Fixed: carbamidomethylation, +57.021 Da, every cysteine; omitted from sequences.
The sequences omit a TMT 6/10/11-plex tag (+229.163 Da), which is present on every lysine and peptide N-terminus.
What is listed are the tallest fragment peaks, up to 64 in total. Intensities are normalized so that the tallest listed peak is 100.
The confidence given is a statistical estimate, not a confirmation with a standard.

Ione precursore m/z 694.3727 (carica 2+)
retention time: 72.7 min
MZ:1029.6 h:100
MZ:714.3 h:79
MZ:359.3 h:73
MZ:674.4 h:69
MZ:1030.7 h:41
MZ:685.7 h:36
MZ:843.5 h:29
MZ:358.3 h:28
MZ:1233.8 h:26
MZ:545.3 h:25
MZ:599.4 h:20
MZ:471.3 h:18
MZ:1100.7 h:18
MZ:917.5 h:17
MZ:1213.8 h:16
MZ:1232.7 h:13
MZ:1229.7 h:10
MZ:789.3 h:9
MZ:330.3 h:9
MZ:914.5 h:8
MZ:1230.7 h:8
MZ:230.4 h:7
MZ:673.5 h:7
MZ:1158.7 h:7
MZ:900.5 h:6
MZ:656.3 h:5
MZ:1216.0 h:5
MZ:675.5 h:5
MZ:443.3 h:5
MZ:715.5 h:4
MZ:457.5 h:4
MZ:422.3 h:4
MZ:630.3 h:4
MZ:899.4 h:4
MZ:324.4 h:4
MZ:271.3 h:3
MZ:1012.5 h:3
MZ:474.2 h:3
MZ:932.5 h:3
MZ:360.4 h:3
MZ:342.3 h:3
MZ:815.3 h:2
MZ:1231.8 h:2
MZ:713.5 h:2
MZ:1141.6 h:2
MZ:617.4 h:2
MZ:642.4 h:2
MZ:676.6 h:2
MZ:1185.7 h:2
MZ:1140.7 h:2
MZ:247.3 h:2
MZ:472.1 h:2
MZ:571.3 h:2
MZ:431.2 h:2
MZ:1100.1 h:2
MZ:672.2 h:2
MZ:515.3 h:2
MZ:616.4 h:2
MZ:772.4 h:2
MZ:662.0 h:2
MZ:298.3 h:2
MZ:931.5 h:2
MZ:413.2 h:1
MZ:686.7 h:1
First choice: QIQDQ[Deamidated]ADALR
Estimated confidence: 99%
Formula: C55[13C]4H99N16[15N]O21
Calculated mass: 1386.7306 Da
Explained intensity: 81%
Bond coverage: 9 of 9
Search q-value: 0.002
Neutral mass: 1386.731 Da
Matched peaks: {"y3": 359.3, "y4": 474.2, "y5": 545.3, "y6": 674.4, "y7": 789.3, "y8": 917.5, "b1": 358.3, "b2": 471.3, "b3": 599.4, "b4": 714.3, "b5": 843.5, "b6": 914.5, "b7": 1029.6, "b8": 1100.7, "b9": 1213.8, "y2-17": 271.3, "y3-17": 342.3, "y6-18": 656.3, "y8-18": 899.4, "y8-17": 900.5, "a1": 330.3, "a2": 443.3, "a9": 1185.7, "p-18(2+)": 685.7, "y3 isotope": 360.4, "y6 isotope": 675.5, "b4 isotope": 715.5, "b7 isotope": 1030.7}

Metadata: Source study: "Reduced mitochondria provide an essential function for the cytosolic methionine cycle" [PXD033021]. Organism of origin: Paratrimastix pyriformis. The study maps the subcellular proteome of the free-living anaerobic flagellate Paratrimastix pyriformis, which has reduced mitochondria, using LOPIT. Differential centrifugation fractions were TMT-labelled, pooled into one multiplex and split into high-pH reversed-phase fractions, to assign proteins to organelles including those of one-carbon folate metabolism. Experimental condition: material: cells; tmt channels: differential centrifugation subcellular fractions (LOPIT). Cleavage enzyme: trypsin. Run on Orbitrap Fusion, fragmented with CID. Fragment m/z values are accurate only to about 0.5.